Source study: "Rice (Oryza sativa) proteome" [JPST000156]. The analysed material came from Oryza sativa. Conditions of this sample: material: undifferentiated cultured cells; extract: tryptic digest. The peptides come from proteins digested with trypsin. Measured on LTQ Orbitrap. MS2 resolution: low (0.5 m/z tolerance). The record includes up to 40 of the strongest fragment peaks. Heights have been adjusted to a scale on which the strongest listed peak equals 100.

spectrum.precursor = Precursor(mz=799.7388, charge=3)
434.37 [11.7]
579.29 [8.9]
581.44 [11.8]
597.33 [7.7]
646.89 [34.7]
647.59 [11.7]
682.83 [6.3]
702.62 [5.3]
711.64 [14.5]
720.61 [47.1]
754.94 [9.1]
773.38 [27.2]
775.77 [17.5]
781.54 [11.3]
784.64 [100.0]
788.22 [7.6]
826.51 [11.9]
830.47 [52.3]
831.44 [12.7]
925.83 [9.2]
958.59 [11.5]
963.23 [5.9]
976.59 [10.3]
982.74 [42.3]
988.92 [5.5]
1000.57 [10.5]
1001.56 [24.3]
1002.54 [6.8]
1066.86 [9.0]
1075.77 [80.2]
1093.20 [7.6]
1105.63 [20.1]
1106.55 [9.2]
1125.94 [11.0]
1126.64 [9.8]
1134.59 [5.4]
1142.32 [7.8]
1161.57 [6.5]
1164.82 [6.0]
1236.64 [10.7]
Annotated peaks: 434.37 = y3 +WTK, 773.38 = y6 +PEL, 830.47 = y7 +G, 958.59 = y8 +Q, 1105.63 = y9 +F, 1236.64 = y10 +M, 682.83 = y11^2+ +Q, 976.59 = b10, 1161.57 = b12 +GQ, 581.44 = b12^2+, 646.89 = b13^2+ +M, 720.61 = b14^2+ +F, 784.64 = b15^2+ +Q, 925.83 = b18^2+ +GPE, 982.74 = b19^2+ +L, 1075.77 = b20^2+ +W, 1125.94 = b21^2+ +T, 702.62 = y12-H2O^2+, 711.64 = y12^2+ or b14-H2O^2+, 831.44 = y7 M+1, 1106.55 = y9 M+1
First choice: RPPPSGVDGIGQMFQGPELWTK
Probability correct: 0.99
Also possible: n/a
Precursor mass error: -0.1 ppm | Bond coverage: 11 of 21 | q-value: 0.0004 | Measured neutral mass: 2396.195 Da | Order not shown by the fragments: R1-I10, P17-E18